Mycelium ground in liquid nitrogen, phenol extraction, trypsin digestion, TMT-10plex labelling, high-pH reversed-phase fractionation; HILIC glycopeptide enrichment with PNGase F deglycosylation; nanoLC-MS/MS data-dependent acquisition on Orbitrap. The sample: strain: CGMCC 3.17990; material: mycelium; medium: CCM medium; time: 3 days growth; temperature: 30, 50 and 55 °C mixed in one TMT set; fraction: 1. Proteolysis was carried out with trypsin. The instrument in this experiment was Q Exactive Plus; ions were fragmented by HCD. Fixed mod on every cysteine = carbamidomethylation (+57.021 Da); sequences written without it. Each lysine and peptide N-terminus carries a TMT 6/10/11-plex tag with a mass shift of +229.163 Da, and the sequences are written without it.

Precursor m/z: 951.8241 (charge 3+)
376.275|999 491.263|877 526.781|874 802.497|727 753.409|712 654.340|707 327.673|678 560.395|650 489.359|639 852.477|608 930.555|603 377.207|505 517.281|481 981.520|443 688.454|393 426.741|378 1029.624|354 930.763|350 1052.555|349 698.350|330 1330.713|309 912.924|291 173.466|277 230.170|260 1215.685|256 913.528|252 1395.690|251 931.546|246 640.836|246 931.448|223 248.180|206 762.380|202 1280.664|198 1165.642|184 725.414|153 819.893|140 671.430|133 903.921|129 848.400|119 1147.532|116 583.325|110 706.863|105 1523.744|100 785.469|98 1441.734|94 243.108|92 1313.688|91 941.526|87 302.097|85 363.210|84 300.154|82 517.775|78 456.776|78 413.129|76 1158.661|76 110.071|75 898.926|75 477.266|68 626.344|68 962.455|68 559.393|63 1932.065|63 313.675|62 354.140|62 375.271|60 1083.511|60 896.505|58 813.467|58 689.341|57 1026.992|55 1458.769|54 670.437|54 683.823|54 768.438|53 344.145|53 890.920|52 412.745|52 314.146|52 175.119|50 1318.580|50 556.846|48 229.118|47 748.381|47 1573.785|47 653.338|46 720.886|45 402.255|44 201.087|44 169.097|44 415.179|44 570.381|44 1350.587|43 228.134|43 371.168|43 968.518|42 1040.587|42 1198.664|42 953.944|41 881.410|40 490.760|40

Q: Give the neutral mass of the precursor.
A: 2852.450 Da, calculated as (m/z − 1.00728) × 3.

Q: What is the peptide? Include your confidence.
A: TADHVVEALDDQN[+0.9840]GEVQNQAIK (99%)

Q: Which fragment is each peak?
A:
imm(H) 110.071
int. EA 201.087
int. VQ 228.134
int. VE 229.118
whole tag 230.170
int. QN 243.108
int. VEA 300.154
int. N[+0.9840]GE 302.097
int. NQA 314.146
b4++ 327.673
int. LDD 344.145
int. QNQ 371.168
y1+ 376.275
b5++ 377.207
b2+ 402.255
int. ALDD 415.179
b6++ 426.741
y2+ 489.359
b7++ 491.263
b3+ 517.281
b8-H2O++ 517.775
b8++ 526.781
y3+ 560.395
b9++ 583.325
a4+ 626.344
b10++ 640.836
b4+ 654.340
y4-NH3+ 671.430
y4+ 688.454
b11-H2O++ 689.341
b11++ 698.350
y11-H2O++ 720.886
a5+ 725.414
b5+ 753.409
b12++ 762.380
y5-NH3+ 785.469
y5+ 802.497
b13++ 819.893
b14++ 848.400
b6+ 852.477
b15-H2O++ 903.921
b15++ 912.924
y6-NH3+ 913.528
y6+ 930.555
b16-NH3++ 953.944
b16++ 962.455
b7+ 981.520
y7+ 1029.624
b8+ 1052.555
b18++ 1083.511
b19++ 1147.532
y8+ 1158.661
b9+ 1165.642
y9-NH3+ 1198.664
y9+ 1215.685
b10+ 1280.664
y10-NH3+ 1313.688
y10+ 1330.713
b11+ 1395.690
y11-NH3+ 1441.734
y11+ 1458.769
b12+ 1523.744
y12+ 1573.785

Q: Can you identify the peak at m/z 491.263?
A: The signal at m/z 491.263 is annotated b7++: the first 7 residues (TADHVVE), charge 2+.

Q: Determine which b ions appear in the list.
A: b2, b3, b4, b5, b6, b7, b8, b9, b10, b11, b12, b13, b14, b15, b16, b18 and b19.

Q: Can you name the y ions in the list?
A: y1, y2, y3, y4, y5, y6, y7, y8, y9, y10, y11 and y12.

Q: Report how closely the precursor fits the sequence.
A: -1.9 ppm, based on a calculated m/z of 951.8259.